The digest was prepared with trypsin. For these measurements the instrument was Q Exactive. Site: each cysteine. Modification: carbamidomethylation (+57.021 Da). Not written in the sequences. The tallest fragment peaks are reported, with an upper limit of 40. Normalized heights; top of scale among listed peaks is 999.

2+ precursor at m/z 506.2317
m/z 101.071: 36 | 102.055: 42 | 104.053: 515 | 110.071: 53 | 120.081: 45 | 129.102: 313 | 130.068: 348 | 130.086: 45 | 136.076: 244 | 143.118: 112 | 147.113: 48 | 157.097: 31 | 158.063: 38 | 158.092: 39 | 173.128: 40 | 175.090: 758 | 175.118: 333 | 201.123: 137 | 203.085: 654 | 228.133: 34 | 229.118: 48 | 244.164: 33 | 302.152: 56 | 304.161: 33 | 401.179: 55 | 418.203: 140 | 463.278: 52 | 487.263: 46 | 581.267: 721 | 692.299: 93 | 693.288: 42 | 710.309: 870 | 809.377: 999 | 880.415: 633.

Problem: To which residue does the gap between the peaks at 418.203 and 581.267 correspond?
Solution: Between the peaks lies a gap of 163.064, matching tyrosine (Y), for which the residue mass is 163.063.

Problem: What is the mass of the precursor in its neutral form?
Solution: It is 1010.449 Da, since (m/z − 1.00728) × 2 gives that value.

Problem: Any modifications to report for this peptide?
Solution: The answer is no.

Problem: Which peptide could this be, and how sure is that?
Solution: MAVEYNER
Probability correct: 99%
Close rivals: none

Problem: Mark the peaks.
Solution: {"y1": 175.118, "y2": 304.161, "y3": 418.203, "y4": 581.267, "y5": 710.309, "y6": 809.377, "y7": 880.415, "b2": 203.085, "b3": 302.152, "y1-17": 158.092, "y3-17": 401.179, "y5-18": 692.299, "y5-17": 693.288, "a2": 175.090, "int(VE-28)": 201.123, "int(VE)": 229.118, "immonium E": 102.055, "immonium M": 104.053, "immonium Y": 136.076}

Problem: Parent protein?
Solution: Pre-mRNA-splicing factor (SHCRBa_261_O20_F_50, A0A059PZ63, Saccharum hybrid), residues 175 to 182.